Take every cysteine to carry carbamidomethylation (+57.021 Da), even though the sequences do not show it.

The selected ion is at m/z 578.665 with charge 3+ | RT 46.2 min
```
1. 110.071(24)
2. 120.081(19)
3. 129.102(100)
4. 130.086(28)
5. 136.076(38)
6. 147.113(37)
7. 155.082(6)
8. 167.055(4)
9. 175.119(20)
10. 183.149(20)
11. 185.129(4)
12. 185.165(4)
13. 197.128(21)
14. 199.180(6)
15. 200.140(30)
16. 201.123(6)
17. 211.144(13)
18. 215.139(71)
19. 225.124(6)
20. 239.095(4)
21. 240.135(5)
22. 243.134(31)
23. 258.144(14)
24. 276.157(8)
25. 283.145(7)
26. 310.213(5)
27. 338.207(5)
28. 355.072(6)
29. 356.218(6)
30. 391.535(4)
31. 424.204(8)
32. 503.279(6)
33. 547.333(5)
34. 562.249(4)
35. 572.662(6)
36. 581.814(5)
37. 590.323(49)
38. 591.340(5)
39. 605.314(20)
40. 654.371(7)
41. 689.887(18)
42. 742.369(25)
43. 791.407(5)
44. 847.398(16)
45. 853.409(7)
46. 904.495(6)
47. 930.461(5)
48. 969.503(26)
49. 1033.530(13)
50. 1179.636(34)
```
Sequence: ELIAKPIVQHSEIEK (almost certain)
Mods: none; Elemental formula: C78H132N20O24; Share of listed intensity explained: 73%; Source protein: 2-hydroxyacyl-CoA lyase (LOC101264774, A0A3Q7FCM3); Location: 196-210; Neutral mass: 1732.973 Da; Stretches of unproven order: E1-L2, P6-I7, V8-Q9, S11-I13
Peak annotations:
m/z 129.10: y1-H2O
m/z 215.14: a2
m/z 590.32: y10^2+
m/z 147.11: y1
m/z 1179.64: y10
m/z 243.13: b2
m/z 200.14: AK internal
m/z 130.09: y1-NH3
m/z 969.50: y8
m/z 742.37: y6
m/z 110.07: immonium H
m/z 605.31: y5
m/z 183.15: PI-CO internal
m/z 689.89: y12^2+
m/z 258.14: y2-H2O
m/z 211.14: PI internal
m/z 276.16: y2
m/z 654.37: y11^2+
m/z 853.41: y7-NH3
m/z 572.66: parent-H2O^3+
m/z 225.12: b2-H2O
m/z 356.22: b3
m/z 338.21: b3-H2O
m/z 581.81: y10-NH3^2+
m/z 310.21: PIV internal
m/z 185.13: IA internal

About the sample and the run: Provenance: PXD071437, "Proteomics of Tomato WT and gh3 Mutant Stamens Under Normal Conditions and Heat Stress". Organism: Solanum lycopersicum. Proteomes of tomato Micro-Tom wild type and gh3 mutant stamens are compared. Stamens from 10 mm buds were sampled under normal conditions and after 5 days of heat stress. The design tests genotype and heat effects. Conditions of this sample: strain: Micro-Tom; material: stamens from 10 mm floral buds. Protease for the digest: trypsin. What were the spectra measured on? Q Exactive.